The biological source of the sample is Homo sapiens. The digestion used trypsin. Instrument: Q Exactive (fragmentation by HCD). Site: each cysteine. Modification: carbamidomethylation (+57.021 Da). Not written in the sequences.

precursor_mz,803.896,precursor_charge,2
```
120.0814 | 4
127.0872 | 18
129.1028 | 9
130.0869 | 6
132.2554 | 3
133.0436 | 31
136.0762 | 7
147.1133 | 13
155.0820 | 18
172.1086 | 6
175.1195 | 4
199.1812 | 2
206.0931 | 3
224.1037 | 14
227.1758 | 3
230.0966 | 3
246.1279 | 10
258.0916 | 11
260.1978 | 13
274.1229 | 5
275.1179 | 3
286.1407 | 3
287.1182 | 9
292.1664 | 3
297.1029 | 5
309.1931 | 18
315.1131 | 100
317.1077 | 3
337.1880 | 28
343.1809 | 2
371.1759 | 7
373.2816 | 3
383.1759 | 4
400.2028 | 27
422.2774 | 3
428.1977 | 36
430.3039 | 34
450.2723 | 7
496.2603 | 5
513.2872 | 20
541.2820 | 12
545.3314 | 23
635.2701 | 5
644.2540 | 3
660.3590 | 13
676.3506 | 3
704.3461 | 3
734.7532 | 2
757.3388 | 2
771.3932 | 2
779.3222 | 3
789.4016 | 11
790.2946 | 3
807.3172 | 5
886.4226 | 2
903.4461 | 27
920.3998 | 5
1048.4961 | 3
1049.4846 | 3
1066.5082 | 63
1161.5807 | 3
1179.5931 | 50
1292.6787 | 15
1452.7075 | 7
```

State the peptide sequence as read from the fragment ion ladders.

For the precursor at m/z 803.896 in charge state 2+, the neutral mass is 1605.777 Da.

The y series goes from the C-terminus, and its starting value is water plus a proton (19.018):
y1 147.1133: +128.0955 = K
y2 260.1978: +113.0845 = L/I
y3 373.2816: +113.0838 = L/I
y4 430.3039: +57.0223 = G
y5 545.3314: +115.0275 = maybe D
y6 660.3590: +115.0276 = D
y7 789.4016: +129.0426 = E
y8 903.4461: +114.0445 = N
y9 1066.5082: +163.0621 = Y
y10 1179.5931: +113.0849 = L/I
y11 1292.6787: +113.0856 = L/I
y12 1452.7075: +160.0288 = C(+57.02)
From the final y ion to the full peptide (MH+): 154.08 = tentatively G + P, order unknown

b ladder, starting at 1.007 for a proton, read from the N-terminus:
b2 155.0820: +154.0747 = tentatively G + P, order unknown
b3 315.1131: +160.0311 = C(+57.02)
b4 428.1977: +113.0846 = L/I
b5 541.2820: +113.0843 = L/I
b6 704.3461: +163.0641 = Y

Reading, N- to C-terminus: <gap 154.0747>CLLYNED<gap 115.0275>GLLK (unresolved stretches are given as masses). L = Leu or Ile.

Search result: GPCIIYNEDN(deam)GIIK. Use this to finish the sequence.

The gap of 154.0747 is GP, calculated 154.074.
The gap of 115.0275 is N(deam), calculated 115.027.
The whole peptide comes to 1605.771 Da, against 1605.777 measured.

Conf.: secure, 99%
Fragment annotation: 315.11 b3, 1066.51 y9, 1179.59 y10, 428.20 b4, 430.30 y4, 133.04 imm. C(cam), 903.45 y8, 400.20 a4, 545.33 y5, 513.29 a5, 127.09 a2, 155.08 b2, 1292.68 y11, 260.20 y2, 147.11 y1, 660.36 y6, 541.28 b5, 789.40 y7, 258.09 internal-PC, 246.13 internal-CI-CO, 287.12 a3, 129.10 y1-H2O, 1452.71 y12, 371.18 internal-PCI, 136.08 imm. Y, 130.09 y1-NH3, 297.10 b3-H2O, 274.12 internal-CI, 676.35 a6, 1049.48 y9-NH3, 704.35 b6, 373.28 y3, 286.14 internal-N(deam)GI, 1048.50 y9-H2O, 230.10 internal-PC-CO, 1161.58 y10-H2O, 227.18 internal-II, 199.18 internal-II-CO, 771.39 y7-H2O, 886.42 y8-NH3